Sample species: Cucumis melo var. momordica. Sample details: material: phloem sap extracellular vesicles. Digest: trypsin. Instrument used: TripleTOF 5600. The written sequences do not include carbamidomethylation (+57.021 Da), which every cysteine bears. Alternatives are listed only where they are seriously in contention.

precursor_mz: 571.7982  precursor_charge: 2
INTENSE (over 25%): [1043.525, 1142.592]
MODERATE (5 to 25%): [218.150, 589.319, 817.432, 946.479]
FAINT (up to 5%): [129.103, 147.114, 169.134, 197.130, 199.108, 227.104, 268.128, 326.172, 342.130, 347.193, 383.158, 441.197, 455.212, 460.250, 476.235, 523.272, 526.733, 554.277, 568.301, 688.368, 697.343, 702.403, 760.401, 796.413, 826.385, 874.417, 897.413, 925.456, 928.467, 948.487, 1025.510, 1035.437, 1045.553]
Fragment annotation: y1 (147.11); y2 (218.15); y3 (347.19); y4 (476.24); y5 (589.32); y6 (702.40); y7 (817.43); y8 (946.48); y9 (1043.53); b2 (197.13); b3 (326.17); b4 (441.20); b5 (554.28); b7 (796.41); b8 (925.46); y1-H2O (129.10); y8-H2O (928.47); y9-H2O (1025.51); a2 (169.13); parent (1142.59); PE-CO internal (199.11); PE internal (227.10); PED internal (342.13); PEDL internal (455.21); PEDLL internal (568.30); PEDLLE internal (697.34)
Candidates, best first:
1) VPEDLLEEAK, probability 0.99
PTMs: none
Elemental formula: C50H83N11O19
Precursor mass error: -4.2 ppm
Bond coverage: 9 of 9
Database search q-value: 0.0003